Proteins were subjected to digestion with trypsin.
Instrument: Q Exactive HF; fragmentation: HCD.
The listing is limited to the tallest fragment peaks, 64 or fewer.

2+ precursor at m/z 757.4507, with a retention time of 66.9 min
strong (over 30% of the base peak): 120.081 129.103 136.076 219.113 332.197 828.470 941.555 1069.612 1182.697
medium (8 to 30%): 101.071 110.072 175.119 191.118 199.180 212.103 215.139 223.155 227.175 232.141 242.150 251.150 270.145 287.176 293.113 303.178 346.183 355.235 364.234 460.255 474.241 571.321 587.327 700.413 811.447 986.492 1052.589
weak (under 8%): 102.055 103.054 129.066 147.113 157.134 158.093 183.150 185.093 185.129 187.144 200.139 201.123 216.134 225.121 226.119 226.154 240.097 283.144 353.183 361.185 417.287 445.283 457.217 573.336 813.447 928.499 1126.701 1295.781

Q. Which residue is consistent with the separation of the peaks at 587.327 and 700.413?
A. The spacing of 113.086 matches leucine or isoleucine (L/I), whose residue mass is 113.084.

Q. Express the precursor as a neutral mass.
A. Multiplying (m/z − 1.00728) by 2 gives a neutral mass of 1512.887 Da.

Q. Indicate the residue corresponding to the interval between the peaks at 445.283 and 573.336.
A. Taking the difference yields 128.053, in agreement with glutamine (Q), residue mass 128.059.

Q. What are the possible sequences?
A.
- FAIIQLQLLQGNR (99%)

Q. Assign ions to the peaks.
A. 175.119 -> y1, 346.183 -> y3, 474.241 -> y4, 587.327 -> y5, 700.413 -> y6, 828.470 -> y7, 941.555 -> y8, 1069.612 -> y9, 1182.697 -> y10, 1295.781 -> y11, 219.113 -> b2, 332.197 -> b3, 445.283 -> b4, 573.336 -> b5, 158.093 -> y1-17, 457.217 -> y4-17, 811.447 -> y7-17, 1052.589 -> y9-17, 191.118 -> a2, 417.287 -> a4, 157.134 -> internal AI-28, 185.129 -> internal AI, 199.180 -> internal II-28, 227.175 -> internal II, 242.150 -> internal IQ, 355.235 -> internal IIQ, 101.071 -> imm(Q), 120.081 -> imm(F)

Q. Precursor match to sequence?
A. Since the calculated m/z is 757.4461, the error works out to +6.1 ppm.

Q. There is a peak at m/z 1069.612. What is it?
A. m/z 1069.612 is due to y9, that is, the last 9 residues (QLQLLQGNR), charge 1+.

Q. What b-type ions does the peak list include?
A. b2, b3, b4 and b5.

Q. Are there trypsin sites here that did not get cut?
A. There are none.